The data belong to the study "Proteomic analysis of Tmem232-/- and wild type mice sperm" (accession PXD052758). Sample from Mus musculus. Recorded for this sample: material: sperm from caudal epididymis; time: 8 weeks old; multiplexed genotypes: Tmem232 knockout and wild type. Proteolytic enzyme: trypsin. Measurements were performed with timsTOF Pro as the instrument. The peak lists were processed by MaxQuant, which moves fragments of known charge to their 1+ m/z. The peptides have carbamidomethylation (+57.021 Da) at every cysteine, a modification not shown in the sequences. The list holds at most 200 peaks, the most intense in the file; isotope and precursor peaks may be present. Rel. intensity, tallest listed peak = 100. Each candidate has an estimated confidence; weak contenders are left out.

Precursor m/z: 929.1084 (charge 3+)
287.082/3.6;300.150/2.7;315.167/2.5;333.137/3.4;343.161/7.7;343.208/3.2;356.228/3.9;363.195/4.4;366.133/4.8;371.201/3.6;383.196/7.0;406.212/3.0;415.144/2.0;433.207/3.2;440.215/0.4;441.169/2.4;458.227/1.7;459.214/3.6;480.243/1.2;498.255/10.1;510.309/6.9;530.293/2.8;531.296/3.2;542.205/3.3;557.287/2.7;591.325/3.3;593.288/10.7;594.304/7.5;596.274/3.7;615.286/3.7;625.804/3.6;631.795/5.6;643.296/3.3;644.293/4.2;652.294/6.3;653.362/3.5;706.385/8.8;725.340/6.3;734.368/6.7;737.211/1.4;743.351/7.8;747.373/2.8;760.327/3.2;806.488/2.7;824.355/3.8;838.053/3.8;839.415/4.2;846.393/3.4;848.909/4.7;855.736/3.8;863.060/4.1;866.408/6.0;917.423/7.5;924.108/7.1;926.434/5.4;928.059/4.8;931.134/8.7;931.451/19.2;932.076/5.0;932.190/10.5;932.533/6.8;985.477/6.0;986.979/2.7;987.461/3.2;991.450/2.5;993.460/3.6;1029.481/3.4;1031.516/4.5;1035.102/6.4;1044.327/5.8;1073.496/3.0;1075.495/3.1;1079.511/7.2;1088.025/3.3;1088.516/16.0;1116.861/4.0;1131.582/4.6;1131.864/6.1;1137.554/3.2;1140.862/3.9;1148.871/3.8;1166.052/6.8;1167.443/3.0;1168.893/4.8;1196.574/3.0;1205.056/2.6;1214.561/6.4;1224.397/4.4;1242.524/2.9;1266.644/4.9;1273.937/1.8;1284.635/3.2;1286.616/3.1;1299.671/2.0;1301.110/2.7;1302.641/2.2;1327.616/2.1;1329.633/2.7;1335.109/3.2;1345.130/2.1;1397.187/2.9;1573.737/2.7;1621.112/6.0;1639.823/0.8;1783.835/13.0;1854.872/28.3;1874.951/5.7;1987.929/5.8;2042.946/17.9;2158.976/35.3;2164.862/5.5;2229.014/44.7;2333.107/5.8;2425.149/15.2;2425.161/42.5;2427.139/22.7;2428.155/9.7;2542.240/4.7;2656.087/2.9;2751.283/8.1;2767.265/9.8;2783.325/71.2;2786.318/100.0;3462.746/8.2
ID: VSSSPVAN(deam)GMASGSSTVSFSHTLPDFSK, good, 85%; none of these, speculative, 15%
Monoisotopic mass: 2784.2912 Da
Error: +4.4 ppm
Backbone bonds with an ion: 14 of 27
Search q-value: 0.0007
From protein: Tensin-1 (Tns1, E9Q0S6)
Protein positions: 1565-1592
Measured neutral mass: 2784.303 Da
Order not shown by the fragments: V1-S3, S14-F19, S20-T22, P24-K28
Interpreted peaks:
  593.288 y5
  706.385 y6
  1031.516 y9
  1639.823 y15
  848.909 y16^2
  1783.835 y17
  1854.872 y18
  993.460 y19^2
  2042.946 y20
  1079.511 y21^2
  2229.014 y22
  2425.149 y24
  838.053 y25^3
  458.227 b5
  557.287 b6
  743.351 b8
  363.195 y3-H2O
  1335.109 y27-NH3^2
  343.161 b4-H2O
  440.215 b5-H2O
  725.340 b8-H2O
  1088.025 b23-H2O^2
  1088.516 b23-NH3^2
  333.137 int(GSST)